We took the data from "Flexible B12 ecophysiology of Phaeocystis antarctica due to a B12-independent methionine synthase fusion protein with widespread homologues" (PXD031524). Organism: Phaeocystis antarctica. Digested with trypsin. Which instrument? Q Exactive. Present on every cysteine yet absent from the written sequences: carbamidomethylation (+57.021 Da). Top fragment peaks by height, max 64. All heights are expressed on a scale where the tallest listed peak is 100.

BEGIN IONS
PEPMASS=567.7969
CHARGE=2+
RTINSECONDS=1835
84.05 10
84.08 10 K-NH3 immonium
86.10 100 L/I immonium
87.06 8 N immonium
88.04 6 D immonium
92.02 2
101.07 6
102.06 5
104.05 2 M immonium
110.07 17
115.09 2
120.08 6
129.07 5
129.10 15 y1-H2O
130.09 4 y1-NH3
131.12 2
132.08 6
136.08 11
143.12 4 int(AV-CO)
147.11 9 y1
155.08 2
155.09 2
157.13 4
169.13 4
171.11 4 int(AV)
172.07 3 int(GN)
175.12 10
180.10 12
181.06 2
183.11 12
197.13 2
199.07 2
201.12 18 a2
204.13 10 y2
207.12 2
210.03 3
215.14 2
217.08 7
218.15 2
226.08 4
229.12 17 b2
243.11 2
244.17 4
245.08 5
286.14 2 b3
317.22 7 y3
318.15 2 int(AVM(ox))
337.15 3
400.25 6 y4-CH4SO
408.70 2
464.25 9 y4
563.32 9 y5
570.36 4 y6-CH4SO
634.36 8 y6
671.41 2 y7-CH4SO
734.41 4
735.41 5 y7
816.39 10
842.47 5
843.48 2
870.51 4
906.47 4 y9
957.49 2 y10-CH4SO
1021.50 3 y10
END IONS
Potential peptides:
#1 LDGNTAVM(ox)LGK - confident
Formula: C47H83N13O17S; Theoretical neutral mass: 1133.5751 Da; Precursor error: +3.7 ppm; Bonds covered: 10 of 10; Peptide ends: one end was not made by the enzyme; Stretches of unproven order: none